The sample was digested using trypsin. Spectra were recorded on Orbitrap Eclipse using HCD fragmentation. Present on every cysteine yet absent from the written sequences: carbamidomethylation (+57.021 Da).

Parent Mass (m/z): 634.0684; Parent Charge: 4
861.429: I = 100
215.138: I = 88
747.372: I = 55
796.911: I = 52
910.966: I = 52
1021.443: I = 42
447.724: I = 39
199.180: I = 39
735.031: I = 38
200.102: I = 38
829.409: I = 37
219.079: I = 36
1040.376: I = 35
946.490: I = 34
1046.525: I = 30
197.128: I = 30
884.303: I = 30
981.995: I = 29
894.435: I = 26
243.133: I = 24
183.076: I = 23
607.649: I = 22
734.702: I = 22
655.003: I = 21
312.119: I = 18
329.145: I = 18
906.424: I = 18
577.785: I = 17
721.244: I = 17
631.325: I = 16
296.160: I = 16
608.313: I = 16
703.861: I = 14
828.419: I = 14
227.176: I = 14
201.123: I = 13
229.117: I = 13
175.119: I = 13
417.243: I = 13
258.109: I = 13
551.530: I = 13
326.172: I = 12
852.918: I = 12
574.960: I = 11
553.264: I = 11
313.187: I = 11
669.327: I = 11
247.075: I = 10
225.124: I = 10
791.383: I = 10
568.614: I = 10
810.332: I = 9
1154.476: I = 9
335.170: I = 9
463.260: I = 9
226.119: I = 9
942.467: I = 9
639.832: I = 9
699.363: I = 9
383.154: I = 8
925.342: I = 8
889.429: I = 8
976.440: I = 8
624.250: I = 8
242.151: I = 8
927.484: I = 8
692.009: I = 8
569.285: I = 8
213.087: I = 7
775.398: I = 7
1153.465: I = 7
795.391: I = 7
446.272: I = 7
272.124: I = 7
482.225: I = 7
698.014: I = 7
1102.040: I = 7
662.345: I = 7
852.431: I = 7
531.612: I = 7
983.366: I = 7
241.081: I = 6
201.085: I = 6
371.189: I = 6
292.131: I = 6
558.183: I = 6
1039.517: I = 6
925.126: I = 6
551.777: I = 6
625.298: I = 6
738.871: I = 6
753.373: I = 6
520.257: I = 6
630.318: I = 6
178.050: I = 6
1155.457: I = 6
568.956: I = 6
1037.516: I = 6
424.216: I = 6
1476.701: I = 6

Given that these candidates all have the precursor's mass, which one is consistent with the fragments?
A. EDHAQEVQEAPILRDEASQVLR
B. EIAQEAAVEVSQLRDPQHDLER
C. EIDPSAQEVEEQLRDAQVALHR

Candidate B.

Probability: 0.99
Peak annotations: y1+ 175.119; internal-EA-H2O 183.076; internal-AQ 200.102; internal-EA 201.085; internal-VE-CO 201.123; internal-DP 213.087; a2+ 215.138; b2-H2O+ 225.124; internal-PQ 226.119; internal-VE 229.117; internal-QL 242.151; b2+ 243.133; internal-QE 258.109; internal-EAA 272.124; b3-H2O+ 296.160; internal-IAQ 313.187; internal-AQE 329.145; y5++ 335.170; internal-EAAV 371.189; y3+ 417.243; b4-H2O+ 424.216; y7++ 447.724; y13+++ 531.612; b5-H2O+ 553.264; y15+++ 607.649; y16+++ 631.325; y10++ 639.832; y17+++ 655.003; y5+ 669.327; y18+++ 698.014; y11++ 703.861; y12-NH3++ 738.871; y12++ 747.372; b8-NH3+ 795.391; y13++ 796.911; y14-H2O++ 852.431; y14-NH3++ 852.918; y14++ 861.429; y7+ 894.435; y15++ 910.966; y16++ 946.490; y17++ 981.995; y18-H2O++ 1037.516; y18++ 1046.525; y19-NH3++ 1102.040; y12-NH3+ 1476.701